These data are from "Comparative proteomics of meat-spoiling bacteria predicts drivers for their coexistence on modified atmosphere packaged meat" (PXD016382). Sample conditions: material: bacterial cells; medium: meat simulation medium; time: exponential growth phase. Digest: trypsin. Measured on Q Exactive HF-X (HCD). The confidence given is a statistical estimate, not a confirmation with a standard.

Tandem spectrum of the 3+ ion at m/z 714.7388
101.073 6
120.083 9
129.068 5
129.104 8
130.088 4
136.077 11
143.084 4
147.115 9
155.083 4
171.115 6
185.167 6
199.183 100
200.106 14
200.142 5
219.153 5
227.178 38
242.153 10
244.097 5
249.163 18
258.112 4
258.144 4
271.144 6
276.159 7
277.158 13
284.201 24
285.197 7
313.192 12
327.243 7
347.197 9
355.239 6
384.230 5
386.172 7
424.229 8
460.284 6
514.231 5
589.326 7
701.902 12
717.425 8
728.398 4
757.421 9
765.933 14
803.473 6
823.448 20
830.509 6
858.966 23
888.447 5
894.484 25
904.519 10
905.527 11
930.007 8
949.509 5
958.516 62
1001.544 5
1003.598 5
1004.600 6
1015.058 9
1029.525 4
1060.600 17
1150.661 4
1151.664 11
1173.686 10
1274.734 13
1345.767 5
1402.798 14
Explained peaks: y1 +K 147.115, y2 +E 276.159, y3 +A 347.197, y4 +L 460.284, y5 +Q(+0.98) 589.326, y6 +K 717.425, y7 +I 830.509, y9 +TE 1060.600, y10 +L 1173.686, y11 +T 1274.734, y12 +A 1345.767, y13 +G 1402.798, y13++ 701.902, y14++ +Q 765.933, y15++ +D 823.448, y16++ +A 858.966, y17++ +A 894.484, y18++ +A 930.007, y19++ +G 958.516, y20++ +L 1015.058, b2 +IL 227.178, b3 +G 284.201, b4 +A 355.239, y1-H2O 129.104, y1-NH3 130.088, y14-NH3++ 757.421, y19-H2O++ 949.509, a2 199.183, a4 327.243, int(GA) 129.068, int(AA) 143.084, int(LG) 171.115, int(GAA) 200.106, int(LGA) 242.153, int(DQ) 244.097, int(AAD) 258.112, int(GAAA) 271.144, int(LGAA) 313.192, int(AADQ) 386.172, Q immonium 101.073
Candidates, best first:
1. ILGAAADQGATLTEIKQ(+0.98)LAEK (confident, 99%)
Theoretical neutral mass: 2141.1580 Da; Error: +17.1 ppm; Cleavages seen: 19 of 20; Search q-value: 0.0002; Taxon: Carnobacterium maltaromaticum; Neutral mass: 2141.195 Da; Stretches of unproven order: T13-E14